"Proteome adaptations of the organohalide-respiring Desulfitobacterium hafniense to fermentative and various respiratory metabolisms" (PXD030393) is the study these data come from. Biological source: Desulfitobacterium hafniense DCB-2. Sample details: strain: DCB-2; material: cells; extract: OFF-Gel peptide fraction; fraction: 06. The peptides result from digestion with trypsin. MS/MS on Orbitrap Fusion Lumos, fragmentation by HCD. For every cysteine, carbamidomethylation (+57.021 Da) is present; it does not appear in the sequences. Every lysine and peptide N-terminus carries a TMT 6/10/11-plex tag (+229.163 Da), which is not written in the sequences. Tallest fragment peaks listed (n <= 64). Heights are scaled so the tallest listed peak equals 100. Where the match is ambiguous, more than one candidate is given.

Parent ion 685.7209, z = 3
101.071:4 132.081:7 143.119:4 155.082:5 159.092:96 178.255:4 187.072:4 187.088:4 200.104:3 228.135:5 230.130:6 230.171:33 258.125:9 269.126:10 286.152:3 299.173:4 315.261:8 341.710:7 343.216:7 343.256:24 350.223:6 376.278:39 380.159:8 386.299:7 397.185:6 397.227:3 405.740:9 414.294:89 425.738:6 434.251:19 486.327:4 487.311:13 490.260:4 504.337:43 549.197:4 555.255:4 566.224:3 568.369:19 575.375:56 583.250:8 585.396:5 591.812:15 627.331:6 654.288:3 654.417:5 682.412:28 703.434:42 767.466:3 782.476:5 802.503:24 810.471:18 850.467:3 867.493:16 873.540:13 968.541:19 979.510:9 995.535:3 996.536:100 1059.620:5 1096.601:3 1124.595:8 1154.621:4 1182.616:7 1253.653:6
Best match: LAPGNQGEWAVQAQK, very strong
Elemental formula: C86[13C]8H149N23[15N]2O26; Monoisotopic mass: 2054.1315 Da; Mass error: +4.6 ppm; Bonds covered: 13 of 14; Source protein: Major membrane immunogen, membrane-anchored lipoprotein (Dhaf_1503, B8FP30); Order not shown by the fragments: P3-G4
Explained peaks: 101.071: immonium Q, 155.082: PG internal, 159.092: immonium W, 187.072: GE internal, 200.104: QA internal, 228.135: VQ internal, 230.130: WA-28 internal, 230.171: whole tag, 258.125: WA internal, 269.126: PGN internal, 299.173: AVQ internal, 315.261: a1, 343.256: b1, 376.278: y1, 386.299: a2, 397.185: PGNQ internal, 414.294: b2, 486.327: y2-18, 487.311: y2-17, 504.337: y2, 568.369: b4, 575.375: y3, 583.250: PGNQGE internal, 654.417: a5, 682.412: b5, 703.434: y4, 782.476: a6, 802.503: y5, 810.471: b6, 850.467: b7-17, 867.493: b7, 873.540: y6, 968.541: a8, 979.510: b8-17, 996.536: b8, 1059.620: y7, 1154.621: a9, 1182.616: b9, 1253.653: b10